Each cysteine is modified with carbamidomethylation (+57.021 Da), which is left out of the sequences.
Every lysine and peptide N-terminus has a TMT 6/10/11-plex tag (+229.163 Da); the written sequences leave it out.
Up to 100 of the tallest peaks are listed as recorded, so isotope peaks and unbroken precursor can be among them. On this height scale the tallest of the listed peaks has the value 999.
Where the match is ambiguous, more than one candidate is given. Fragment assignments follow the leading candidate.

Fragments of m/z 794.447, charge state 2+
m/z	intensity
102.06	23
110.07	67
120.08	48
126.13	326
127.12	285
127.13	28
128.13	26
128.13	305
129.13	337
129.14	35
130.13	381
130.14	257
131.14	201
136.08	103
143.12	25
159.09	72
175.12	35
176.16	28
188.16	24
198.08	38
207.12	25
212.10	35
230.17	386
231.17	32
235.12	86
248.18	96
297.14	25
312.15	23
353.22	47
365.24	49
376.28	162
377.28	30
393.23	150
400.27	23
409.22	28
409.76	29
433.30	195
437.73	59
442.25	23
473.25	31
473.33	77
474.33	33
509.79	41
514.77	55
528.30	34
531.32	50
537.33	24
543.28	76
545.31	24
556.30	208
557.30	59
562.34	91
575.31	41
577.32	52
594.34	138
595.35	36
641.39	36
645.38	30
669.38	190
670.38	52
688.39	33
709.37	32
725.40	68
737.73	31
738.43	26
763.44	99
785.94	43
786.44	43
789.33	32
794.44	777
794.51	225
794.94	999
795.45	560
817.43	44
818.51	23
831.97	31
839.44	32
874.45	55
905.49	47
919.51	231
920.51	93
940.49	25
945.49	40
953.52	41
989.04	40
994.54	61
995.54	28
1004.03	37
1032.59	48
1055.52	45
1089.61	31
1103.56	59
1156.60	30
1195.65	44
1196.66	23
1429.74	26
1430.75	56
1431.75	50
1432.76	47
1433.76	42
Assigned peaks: 376.28 [y1+ +K] | 594.34 [y2+ +W(diox)] | 709.37 [y3+ +D] | 919.51 [y5+ +PL] | 1032.59 [y6+ +L] | 1195.65 [y7+ +Y] | 393.23 [b1+ +Y] | 556.30 [b2+ +Y] | 669.38 [b3+ +L] | 994.54 [b6+ +PLD] | 577.32 [y2-NH3+] | 365.24 [a1+] | 528.30 [a2+] | 641.39 [a3+] | 794.44 [parent++] | 136.08 [imm Y] | 159.09 [imm W] | 230.17 [intact tag] | 126.13 [reporter] | 127.12 [reporter] | 127.13 [reporter] | 128.13 [reporter] | 128.13 [reporter] | 129.13 [reporter] | 129.14 [reporter] | 130.13 [reporter] | 130.14 [reporter] | 131.14 [reporter] | 231.17 [intact tag iso1] | 377.28 [y1+ iso1] | 557.30 [b2+ iso1] | 595.35 [y2+ iso1] | 670.38 [b3+ iso1] | 794.94 [parent++ iso1] | 795.45 [parent++ iso2] | 920.51 [y5+ iso1] | 995.54 [b6+ iso1] | 1196.66 [y7+ iso1]
Peptide: YYLPLDW(diox)K (highly likely, 90%)
Formula: C72[13C]8H116N12[15N]2O19
Calculated mass: 1586.8750 Da
Backbone bonds with an ion: 6 of 7
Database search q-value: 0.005
Taxon: Oceanidesulfovibrio marinus
Order not fixed by the main ion series: P4-L5

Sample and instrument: The material is from Oceanidesulfovibrio marinus. Recorded for this sample: run type: fraction series; strain: CS1; material: cells. The sample was digested using trypsin. Which instrument and fragmentation? Q Exactive Plus and HCD.